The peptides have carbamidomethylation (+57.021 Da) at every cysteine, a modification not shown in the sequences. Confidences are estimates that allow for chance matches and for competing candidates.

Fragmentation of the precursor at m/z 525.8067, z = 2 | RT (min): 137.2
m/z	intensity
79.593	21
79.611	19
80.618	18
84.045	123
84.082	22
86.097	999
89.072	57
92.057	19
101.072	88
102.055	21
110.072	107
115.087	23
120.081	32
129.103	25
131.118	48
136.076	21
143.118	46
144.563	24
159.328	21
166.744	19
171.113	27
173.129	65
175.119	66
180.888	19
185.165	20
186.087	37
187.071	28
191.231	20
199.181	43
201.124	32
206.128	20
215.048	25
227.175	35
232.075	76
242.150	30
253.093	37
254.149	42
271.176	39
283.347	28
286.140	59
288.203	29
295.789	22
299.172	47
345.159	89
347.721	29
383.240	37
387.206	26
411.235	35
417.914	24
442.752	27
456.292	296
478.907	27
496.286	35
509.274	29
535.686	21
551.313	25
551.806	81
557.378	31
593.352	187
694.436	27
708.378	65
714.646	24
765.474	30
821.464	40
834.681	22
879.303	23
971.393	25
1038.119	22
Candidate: KTLHDAPIR
Conf.: 0.98
Alternative assignments: none
Theoretical neutral mass: 1049.5982 Da
Precursor mass error: +0.6 ppm
Intensity explained: 45%
Neutral mass: 1049.599 Da
Ion assignments:
84.082	imm. K-NH3
86.097	imm. L/I
110.072	imm. H
175.119	y1
187.071	int. DA
253.093	int. HD
271.176	y2-NH3
288.203	y2
411.235	y7++
456.292	y4
708.378	y6
821.464	y7

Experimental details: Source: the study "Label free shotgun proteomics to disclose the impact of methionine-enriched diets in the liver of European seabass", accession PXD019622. The sample was taken from Dicentrarchus labrax. Conditions of this sample: material: liver; time: 85 days of feeding. Protein digestion was performed with trypsin. MS instrument: Q Exactive.